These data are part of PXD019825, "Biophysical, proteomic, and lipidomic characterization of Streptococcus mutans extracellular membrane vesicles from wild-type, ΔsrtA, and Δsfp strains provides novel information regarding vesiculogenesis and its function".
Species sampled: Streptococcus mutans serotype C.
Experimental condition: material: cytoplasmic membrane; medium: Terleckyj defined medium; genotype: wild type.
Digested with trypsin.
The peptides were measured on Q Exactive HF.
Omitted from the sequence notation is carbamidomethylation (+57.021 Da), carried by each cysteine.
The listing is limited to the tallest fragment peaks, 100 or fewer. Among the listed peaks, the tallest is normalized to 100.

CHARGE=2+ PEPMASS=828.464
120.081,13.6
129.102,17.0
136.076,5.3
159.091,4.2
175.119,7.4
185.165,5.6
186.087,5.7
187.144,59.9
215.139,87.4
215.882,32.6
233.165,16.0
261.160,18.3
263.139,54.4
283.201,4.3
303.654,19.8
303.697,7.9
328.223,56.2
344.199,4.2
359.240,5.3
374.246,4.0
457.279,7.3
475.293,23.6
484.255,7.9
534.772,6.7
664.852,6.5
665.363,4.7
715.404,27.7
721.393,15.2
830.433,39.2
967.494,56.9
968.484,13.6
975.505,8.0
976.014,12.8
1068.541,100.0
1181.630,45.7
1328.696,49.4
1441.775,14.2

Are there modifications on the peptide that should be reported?
No, none.

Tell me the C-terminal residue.
Arginine [R].

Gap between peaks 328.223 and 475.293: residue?
Observed 147.070, residue mass 147.068, matched to phenylalanine (F).

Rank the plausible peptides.
1. TIIFITHDLNEALR - fairly high, 90%

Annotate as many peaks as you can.
  120.08 Imm-F
  175.12 y1
  187.14 a2
  215.14 b2
  233.17 int IF-CO
  261.16 int IF
  328.22 b3
  359.24 y3
  374.25 int IIF
  457.28 b4-H2O
  475.29 b4
  484.26 y8²⁺
  534.77 y9²⁺
  664.85 y11²⁺
  715.40 y6
  721.39 y12²⁺
  830.43 y7
  967.49 y8
  1068.54 y9
  1181.63 y10
  1328.70 y11
  1441.78 y12

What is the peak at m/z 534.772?
m/z: 534.772 | Ion: y9²⁺ | Description: the last 9 residues (THDLNEALR), charge 2+

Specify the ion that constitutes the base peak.
m/z 1068.541 is y9: the last 9 residues (THDLNEALR), charge 1+.

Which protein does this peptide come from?
Quaternary amine transport ATP-binding protein (IGS65_002935, A0AAX1K3U8), residues 216 to 229.

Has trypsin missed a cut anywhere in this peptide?
None present.